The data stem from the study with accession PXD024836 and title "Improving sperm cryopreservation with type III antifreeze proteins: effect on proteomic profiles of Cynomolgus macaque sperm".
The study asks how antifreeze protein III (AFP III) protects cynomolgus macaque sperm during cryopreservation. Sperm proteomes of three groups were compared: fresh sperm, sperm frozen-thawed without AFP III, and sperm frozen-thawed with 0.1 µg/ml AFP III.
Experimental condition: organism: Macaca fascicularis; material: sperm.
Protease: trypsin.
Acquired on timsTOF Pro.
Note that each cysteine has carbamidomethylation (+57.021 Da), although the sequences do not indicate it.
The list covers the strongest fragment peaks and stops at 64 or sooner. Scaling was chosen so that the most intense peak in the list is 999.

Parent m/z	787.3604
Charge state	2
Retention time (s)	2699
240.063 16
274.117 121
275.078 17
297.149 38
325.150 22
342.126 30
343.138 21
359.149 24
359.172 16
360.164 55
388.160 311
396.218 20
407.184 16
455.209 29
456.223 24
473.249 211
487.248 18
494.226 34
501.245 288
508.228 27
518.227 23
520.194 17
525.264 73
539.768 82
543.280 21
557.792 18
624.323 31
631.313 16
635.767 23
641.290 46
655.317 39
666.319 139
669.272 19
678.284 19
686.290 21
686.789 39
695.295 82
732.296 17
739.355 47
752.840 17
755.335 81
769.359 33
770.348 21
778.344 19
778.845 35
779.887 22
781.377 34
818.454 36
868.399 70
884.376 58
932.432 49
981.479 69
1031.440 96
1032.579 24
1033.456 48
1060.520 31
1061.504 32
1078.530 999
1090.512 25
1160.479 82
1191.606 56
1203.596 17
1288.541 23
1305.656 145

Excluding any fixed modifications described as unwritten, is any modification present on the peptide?
Modifications to report: none.

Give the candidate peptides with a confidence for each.
AITQEFENFDTMK, very strong

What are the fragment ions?
b4-H2O (396.218), y4 (494.226), b5-H2O (525.264), b5 (543.280), y10-H2O++ (635.767), y5 (641.290), y11-H2O++ (686.290), y11-NH3++ (686.789), y11++ (695.295), y6 (755.335), prec-H2O++ (778.344), prec-NH3++ (778.845), y7 (884.376), y8 (1031.440), y9 (1160.479), y10 (1288.541)

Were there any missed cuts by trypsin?
No.

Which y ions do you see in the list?
y4, y5, y6, y7, y8, y9, y10 and y11.